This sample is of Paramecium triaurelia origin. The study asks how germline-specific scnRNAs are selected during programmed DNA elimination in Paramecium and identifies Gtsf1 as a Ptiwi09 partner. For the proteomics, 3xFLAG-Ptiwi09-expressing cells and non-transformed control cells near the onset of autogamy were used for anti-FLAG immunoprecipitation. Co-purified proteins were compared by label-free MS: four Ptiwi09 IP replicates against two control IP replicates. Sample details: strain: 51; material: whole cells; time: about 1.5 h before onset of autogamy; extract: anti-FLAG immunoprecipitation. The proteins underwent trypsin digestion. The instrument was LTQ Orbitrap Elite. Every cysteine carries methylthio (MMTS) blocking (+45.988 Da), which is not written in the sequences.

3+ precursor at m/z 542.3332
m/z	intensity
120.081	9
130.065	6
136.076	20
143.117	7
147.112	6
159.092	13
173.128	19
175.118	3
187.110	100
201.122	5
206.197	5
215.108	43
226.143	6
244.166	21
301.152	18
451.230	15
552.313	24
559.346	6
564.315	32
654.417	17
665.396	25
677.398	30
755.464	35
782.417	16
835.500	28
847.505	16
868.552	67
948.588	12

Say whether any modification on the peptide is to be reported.
No modifications to list.

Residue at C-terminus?
Lysine (K)

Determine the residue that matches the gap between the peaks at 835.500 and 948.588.
Delta = 113.088; match: leucine or isoleucine (L/I) (residue mass 113.084).

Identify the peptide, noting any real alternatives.
PPQQLILGIIYNKK 99%

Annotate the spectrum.
m/z 136.076: Y immonium
m/z 147.112: y1+
m/z 451.230: b4+
m/z 552.313: y4+
m/z 564.315: b5+
m/z 665.396: y5+
m/z 677.398: b6+
m/z 835.500: y7+
m/z 847.505: b8+
m/z 948.588: y8+

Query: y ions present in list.
y1, y4, y5, y7 and y8.